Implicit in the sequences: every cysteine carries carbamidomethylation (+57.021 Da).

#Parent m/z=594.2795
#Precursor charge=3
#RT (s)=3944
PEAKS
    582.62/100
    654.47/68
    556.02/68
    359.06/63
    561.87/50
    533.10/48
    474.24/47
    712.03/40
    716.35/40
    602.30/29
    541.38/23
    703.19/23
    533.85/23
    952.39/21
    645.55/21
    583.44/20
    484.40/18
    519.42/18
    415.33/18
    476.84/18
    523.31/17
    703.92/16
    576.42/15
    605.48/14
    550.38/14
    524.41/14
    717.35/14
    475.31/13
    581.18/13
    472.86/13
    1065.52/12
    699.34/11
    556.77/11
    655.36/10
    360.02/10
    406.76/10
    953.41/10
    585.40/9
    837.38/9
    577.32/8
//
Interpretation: DALRS(ph)LTDLNQDPSR 98%
Mods: phosphorylation on S5
Monoisotopic mass: 1779.8153 Da
Precursor mass error: +0.8 ppm
Share of listed intensity explained: 69%
Backbone bonds with an ion: 8 of 14
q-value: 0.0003
Observed mass: 1779.817 Da
Order not shown by the fragments: A2-L6, P13-R15
Ions assigned: 359.06 y3 or y6^2, 415.33 y7^2, 472.86 y8^2, 474.24 y4, 475.31 y4 13C, 476.84 b8^2, 484.40 b9-H3PO4^2, 523.31 y9^2, 533.10 b9^2, 541.38 b10-H3PO4^2, 556.02 y14^3, 561.87 parent-H3PO4^3, 602.30 y5, 605.48 b11-H3PO4^2, 645.55 b11-H2O^2, 654.47 b11^2, 699.34 y6-NH3, 712.03 b12^2, 716.35 y6, 717.35 y6 13C, 837.38 b7, 952.39 b8, 953.41 b8 13C, 1065.52 b9

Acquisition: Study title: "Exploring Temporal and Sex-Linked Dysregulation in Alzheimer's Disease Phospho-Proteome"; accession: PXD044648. Organism(s): Mus musculus. Sample conditions: material: hippocampus; time: 9 months of age; extract: TiO2-enriched phosphopeptides. Protein cleavage by trypsin. MS2 spectra: CID, acquired on LTQ Orbitrap Elite. Fragment tolerance: 0.5 m/z.